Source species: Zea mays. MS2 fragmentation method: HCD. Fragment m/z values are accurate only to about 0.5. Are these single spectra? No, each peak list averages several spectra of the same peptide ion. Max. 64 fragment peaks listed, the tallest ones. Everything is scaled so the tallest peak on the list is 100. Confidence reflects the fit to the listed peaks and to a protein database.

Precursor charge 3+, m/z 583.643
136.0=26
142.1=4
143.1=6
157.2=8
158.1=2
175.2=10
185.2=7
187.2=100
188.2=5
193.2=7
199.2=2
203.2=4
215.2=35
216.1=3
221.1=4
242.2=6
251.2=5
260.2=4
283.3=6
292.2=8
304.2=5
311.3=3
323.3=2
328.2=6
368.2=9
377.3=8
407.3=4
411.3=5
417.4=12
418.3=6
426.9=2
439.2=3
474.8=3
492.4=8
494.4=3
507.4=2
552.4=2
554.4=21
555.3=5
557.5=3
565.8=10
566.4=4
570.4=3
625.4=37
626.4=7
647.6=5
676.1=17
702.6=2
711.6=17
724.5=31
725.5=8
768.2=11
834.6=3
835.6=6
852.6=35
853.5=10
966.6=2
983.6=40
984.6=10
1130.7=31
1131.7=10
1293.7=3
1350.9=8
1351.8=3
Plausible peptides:
- TLLAGYFMQVAHLER, 99%
PTMs: none
Molecular formula: C80H125N21O21S
Monoisotopic mass: 1747.9080 Da
Assignments:
* 136.0 = Y immonium
* 157.2 = y1-H2O
* 175.2 = y1
* 187.2 = a2
* 215.2 = b2
* 304.2 = y2
* 328.2 = b3
* 417.4 = y3
* 426.9 = y7(2+)
* 492.4 = y8(2+)
* 554.4 = y4
* 555.3 = y4+i
* 565.8 = y9(2+)
* 625.4 = y5
* 626.4 = y5+i
* 647.6 = y10(2+)
* 676.1 = y11(2+)
* 711.6 = y12(2+)
* 724.5 = y6
* 725.5 = y6+i
* 768.2 = y13(2+)
* 852.6 = y7
* 853.5 = y7+i
* 966.6 = y8-NH3
* 983.6 = y8
* 984.6 = y8+i
* 1130.7 = y9
* 1131.7 = y9+i
* 1293.7 = y10
* 1350.9 = y11
* 1351.8 = y11+i